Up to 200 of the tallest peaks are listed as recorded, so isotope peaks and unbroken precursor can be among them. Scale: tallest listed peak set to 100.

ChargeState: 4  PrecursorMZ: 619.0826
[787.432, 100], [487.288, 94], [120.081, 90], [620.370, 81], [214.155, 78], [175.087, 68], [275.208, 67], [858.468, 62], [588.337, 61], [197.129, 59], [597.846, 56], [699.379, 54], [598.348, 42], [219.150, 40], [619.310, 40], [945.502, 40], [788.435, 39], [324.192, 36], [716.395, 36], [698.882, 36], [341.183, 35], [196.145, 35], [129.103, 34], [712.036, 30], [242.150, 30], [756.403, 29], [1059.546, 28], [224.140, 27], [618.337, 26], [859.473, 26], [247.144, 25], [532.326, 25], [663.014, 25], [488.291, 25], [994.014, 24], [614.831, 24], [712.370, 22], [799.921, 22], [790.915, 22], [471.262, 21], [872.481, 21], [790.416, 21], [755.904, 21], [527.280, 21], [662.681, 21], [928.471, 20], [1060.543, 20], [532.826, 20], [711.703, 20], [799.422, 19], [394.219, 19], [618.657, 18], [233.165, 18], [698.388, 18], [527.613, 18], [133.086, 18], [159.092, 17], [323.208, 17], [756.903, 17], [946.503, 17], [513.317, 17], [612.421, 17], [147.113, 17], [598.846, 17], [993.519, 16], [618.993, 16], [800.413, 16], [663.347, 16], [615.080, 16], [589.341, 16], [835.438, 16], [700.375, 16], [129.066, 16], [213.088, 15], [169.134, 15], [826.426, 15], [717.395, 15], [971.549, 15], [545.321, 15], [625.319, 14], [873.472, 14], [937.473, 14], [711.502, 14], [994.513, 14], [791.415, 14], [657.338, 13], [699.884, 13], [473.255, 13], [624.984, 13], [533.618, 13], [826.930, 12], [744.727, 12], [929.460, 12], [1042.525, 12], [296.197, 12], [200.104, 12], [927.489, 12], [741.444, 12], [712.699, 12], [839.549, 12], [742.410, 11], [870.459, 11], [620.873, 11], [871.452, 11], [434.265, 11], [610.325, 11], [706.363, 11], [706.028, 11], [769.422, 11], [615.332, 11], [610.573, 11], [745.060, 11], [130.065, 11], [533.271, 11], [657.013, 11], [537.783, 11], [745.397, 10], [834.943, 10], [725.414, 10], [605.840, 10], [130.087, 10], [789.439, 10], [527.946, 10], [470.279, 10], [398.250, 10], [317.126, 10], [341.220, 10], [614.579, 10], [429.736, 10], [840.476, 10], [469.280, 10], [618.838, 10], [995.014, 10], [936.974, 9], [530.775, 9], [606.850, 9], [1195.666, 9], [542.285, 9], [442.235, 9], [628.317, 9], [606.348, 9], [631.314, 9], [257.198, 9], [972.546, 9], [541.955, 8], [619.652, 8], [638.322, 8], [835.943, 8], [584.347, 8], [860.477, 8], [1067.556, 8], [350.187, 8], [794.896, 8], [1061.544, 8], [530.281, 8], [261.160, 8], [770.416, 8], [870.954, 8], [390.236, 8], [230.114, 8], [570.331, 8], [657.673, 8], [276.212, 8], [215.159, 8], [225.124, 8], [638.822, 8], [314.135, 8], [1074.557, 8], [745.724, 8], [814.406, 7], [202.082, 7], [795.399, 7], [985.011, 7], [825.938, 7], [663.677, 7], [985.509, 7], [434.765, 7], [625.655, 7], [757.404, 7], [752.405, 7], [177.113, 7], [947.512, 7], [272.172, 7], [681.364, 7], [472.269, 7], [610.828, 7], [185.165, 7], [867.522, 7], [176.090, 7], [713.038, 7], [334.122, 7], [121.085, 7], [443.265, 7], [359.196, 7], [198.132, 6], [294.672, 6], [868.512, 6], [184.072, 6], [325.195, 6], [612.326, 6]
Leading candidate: QIVFLQRPVM[Oxidation]WNSAAQTPDKK (near certain)
Modified residues: oxidation on M10 | Formula: C111H177N31O31S | Calculated monoisotopic mass: 2472.2947 Da | Error: +2.6 ppm | Matched intensity: 67% | Protein's organism: Homo sapiens | Observed mass: 2472.301 Da | Stretches of unproven order: Q1-I2, Q6-R7, P8-W11
Assigned peaks: y1+ = 147.113, y2+ = 275.208, y3+ = 390.236, y4+ = 487.288, y5+ = 588.337, y5++ = 294.672, y6+ = 716.395, y7+ = 787.432, y7++ = 394.219, y8+ = 858.468, y8++ = 429.736, y9+ = 945.502, y9++ = 473.255, y10+ = 1059.546, y10++ = 530.281, y14++ = 794.896, y16++ = 936.974, y16+++ = 624.984, y17++ = 993.519, y17+++ = 662.681, y18+++ = 711.703, y19+++ = 744.727, b2+ = 242.150, b3+ = 341.220, b7++ = 443.265, b17++ = 994.014, y1-H2O+ = 129.103, y1-NH3+ = 130.087, y2-H2O+ = 257.198, y4-H2O+ = 469.280, y5-H2O+ = 570.331, y6-H2O+ = 698.388, y6-NH3++ = 350.187, y7-H2O+ = 769.422, y9-H2O+ = 927.489, y9-NH3+ = 928.471, b2-H2O+ = 224.140, b2-NH3+ = 225.124, b3-H2O+ = 323.208, b3-NH3+ = 324.192, b4-H2O+ = 470.279, b4-NH3+ = 471.262, b5-NH3+ = 584.347, b7-H2O+ = 867.522, b7-NH3+ = 868.512, b7-H2O++ = 434.265, b9-H2O++ = 532.326, b10-H2O++ = 605.840, b11-H2O++ = 698.882, b12-H2O++ = 755.904, b12-NH3++ = 756.403, b13-H2O++ = 799.422, b14-H2O++ = 834.943, b14-NH3++ = 835.438, b15-H2O++ = 870.459, b17-H2O++ = 985.011, a2+ = 214.155, prec-H2O++++ = 614.579, prec-NH3++++ = 614.831, internal-PV-CO = 169.134, internal-NS-H2O = 184.072, internal-PV = 197.129, internal-AQ = 200.104, internal-NS = 202.082, internal-PD = 213.088, internal-VF-CO = 219.150, internal-QT = 230.114, internal-FL-CO = 233.165, internal-VF = 247.144, internal-FL = 261.160, internal-TPD = 314.135, internal-M[Oxidation]W = 334.122, internal-PDK = 341.183, internal-LQR = 398.250, internal-VFLQ = 488.291, internal-FLQR = 545.321, imm. F = 120.081, imm. W = 159.092, imm. F isotope = 121.085, internal-PV isotope = 198.132, a2+ isotope = 215.159, y2+ isotope = 276.212, b3-NH3+ isotope = 325.195, b7-H2O++ isotope = 434.765, b4-NH3+ isotope = 472.269, b9-H2O++ isotope = 532.826, y5+ isotope = 589.341, prec-NH3++++ isotope = 615.080, prec-NH3++++ 2nd isotope = 615.332, y16+++ isotope = 625.319, y16+++ 2nd isotope = 625.655, y17+++ isotope = 663.014, y17+++ 2nd isotope = 663.347, y17+++ 3rd isotope = 663.677, b11-H2O++ isotope = 699.379, b11-H2O++ 2nd isotope = 699.884, y18+++ isotope = 712.036, y18+++ 2nd isotope = 712.370, y18+++ 3rd isotope = 712.699, y6+ isotope = 717.395, y19+++ isotope = 745.060, y19+++ 2nd isotope = 745.397, b12-NH3++ isotope = 756.903, b12-NH3++ 2nd isotope = 757.404, y7+ isotope = 788.435, y7+ 2nd isotope = 789.439, y14++ isotope = 795.399, b13-H2O++ isotope = 799.921, b14-NH3++ isotope = 835.943, y8+ isotope = 859.473, y8+ 2nd isotope = 860.477, b15-H2O++ isotope = 870.954, b15-H2O++ 2nd isotope = 871.452, y16++ isotope = 937.473, y9+ isotope = 946.503, y9+ 2nd isotope = 947.512, b17-H2O++ isotope = 985.509, b17++ isotope = 994.513, b17++ 2nd isotope = 995.014, y10+ isotope = 1060.543, y10+ 2nd isotope = 1061.544

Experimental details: Sample organism: Homo sapiens. Digestion enzyme: trypsin. The fragmentation method was HCD.